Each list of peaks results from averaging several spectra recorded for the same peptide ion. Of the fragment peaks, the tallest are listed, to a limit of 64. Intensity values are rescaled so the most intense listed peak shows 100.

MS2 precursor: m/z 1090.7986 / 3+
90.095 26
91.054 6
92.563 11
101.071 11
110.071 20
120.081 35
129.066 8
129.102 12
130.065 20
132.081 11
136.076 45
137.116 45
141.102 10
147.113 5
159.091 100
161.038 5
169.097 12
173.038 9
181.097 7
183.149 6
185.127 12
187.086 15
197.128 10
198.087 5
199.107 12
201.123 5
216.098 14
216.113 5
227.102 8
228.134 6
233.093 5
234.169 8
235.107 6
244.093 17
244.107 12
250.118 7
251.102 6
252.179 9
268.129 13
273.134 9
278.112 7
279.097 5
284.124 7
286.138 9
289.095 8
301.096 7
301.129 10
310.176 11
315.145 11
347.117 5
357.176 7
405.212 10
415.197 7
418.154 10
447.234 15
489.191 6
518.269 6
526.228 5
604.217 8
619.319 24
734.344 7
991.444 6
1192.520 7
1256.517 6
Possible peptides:
#1 AGWCADYNEPTSFLNTMLSNSSM[Oxidation]N[Deamidated]TAHYK, 0.75
#2 AGWCADYNEPTSFLNTM[Oxidation]LSNSSMN[Deamidated]TAHYK, 0.10
Fragment assignments (best match): 159.091 [Imm-W] | 136.076 [Imm-Y] | 120.081 [Imm-F] | 619.319 [y5] | 110.071 [Imm-H] | 244.093 [internal NE] | 447.234 [y3] | 216.098 [internal NT] | 268.129 [internal PTS-H2O] | 129.102 [y1-H2O] | 199.107 [internal PT] | 244.107 [internal GW] | 101.071 [a2] | 315.145 [b3] | 310.176 [y2] | 418.154 [b4] | 301.129 [internal HY] | 273.134 [internal HY-CO] | 286.138 [internal PTS] | 129.066 [b2] | 227.102 [internal EP] | 604.217 [b6] | 278.112 [internal YN] | 734.344 [y6] | 181.097 [internal PT-H2O] | 1192.520 [y11-CH4SO] | 250.118 [internal YN-CO] | 1256.517 [y11] | 228.134 [internal LN] | 251.102 [internal DY-CO] | 991.444 [y9-CH4SO] | 489.191 [b5] | 518.269 [y4] | 235.107 [internal SF] | 147.113 [y1] | 216.113 [internal GW-CO] | 233.093 [internal TM] | 279.097 [internal DY] | 347.117 [internal GWC] | 198.087 [internal NT-H2O] | 201.123 [internal LS]

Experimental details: Organism: Escherichia coli. Which fragmentation method? HCD.